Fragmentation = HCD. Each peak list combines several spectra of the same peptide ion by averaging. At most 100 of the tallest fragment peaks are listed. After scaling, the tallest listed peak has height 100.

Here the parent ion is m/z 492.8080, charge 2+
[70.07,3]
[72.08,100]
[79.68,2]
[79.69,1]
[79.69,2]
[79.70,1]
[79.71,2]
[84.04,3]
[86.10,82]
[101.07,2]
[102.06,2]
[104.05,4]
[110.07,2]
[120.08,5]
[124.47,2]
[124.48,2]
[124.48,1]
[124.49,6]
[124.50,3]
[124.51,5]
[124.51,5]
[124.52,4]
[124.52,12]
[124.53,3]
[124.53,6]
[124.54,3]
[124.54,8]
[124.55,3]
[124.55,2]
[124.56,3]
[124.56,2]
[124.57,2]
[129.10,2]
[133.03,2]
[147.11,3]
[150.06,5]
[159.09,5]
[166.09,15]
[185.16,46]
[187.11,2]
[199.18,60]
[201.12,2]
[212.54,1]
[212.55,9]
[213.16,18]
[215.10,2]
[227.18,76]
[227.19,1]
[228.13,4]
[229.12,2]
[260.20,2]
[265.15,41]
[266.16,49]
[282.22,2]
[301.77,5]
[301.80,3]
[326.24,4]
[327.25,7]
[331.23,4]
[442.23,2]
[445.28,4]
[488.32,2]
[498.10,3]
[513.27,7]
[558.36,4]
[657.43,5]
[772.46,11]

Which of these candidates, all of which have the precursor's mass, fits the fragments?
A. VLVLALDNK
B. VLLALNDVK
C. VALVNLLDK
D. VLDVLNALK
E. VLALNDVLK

Best fit: D

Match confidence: almost certain
Ions assigned: immonium V at 72.08 | immonium L/I at 86.10 | y1-H2O+ at 129.10 | y1+ at 147.11 | a2+ at 185.16 | DV-CO internal at 187.11 | LD-CO internal at 201.12 | b2+ at 213.16 | DV internal at 215.10 | LN internal at 228.13 | LD internal at 229.12 | y2+ at 260.20 | y3+ at 331.23 | DVLN internal at 442.23 | y4+ at 445.28 | y5+ at 558.36 | y6+ at 657.43 | y7+ at 772.46